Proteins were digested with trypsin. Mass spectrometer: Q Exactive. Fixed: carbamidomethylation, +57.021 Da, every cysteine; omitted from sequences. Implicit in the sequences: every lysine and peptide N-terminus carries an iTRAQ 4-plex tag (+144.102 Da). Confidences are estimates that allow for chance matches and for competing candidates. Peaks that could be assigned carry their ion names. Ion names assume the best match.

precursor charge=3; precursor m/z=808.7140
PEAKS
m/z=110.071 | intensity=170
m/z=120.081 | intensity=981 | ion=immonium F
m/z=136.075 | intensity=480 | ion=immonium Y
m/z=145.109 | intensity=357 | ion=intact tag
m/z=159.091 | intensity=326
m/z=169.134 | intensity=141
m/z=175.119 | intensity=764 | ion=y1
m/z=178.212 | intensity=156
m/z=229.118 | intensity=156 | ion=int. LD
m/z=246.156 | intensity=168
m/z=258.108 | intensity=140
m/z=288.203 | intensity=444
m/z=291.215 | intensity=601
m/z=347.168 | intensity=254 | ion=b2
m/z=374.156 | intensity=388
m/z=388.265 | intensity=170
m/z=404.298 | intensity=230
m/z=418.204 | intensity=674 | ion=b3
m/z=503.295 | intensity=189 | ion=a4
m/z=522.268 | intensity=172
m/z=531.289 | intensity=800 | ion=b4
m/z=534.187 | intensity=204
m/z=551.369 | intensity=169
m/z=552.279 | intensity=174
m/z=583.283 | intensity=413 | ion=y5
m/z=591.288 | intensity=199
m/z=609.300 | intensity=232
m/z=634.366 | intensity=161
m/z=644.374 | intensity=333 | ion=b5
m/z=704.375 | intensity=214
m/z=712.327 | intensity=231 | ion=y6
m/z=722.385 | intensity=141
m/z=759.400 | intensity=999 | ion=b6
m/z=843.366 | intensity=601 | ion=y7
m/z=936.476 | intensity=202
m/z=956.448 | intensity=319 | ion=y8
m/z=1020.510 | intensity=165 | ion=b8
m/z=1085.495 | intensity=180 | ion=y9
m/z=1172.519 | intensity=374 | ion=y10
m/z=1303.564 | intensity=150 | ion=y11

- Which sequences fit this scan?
  SDAILDFNTMSEIMESGYTR (prob. 0.99)

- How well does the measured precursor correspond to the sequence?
  We calculate m/z 808.7108, so the error is +3.9 ppm.

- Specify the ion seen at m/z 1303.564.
  The identity of the m/z 1303.564 peak is y11: the last 11 residues (MSEIMESGYTR), charge 1+.

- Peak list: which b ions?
  b2, b3, b4, b5, b6 and b8.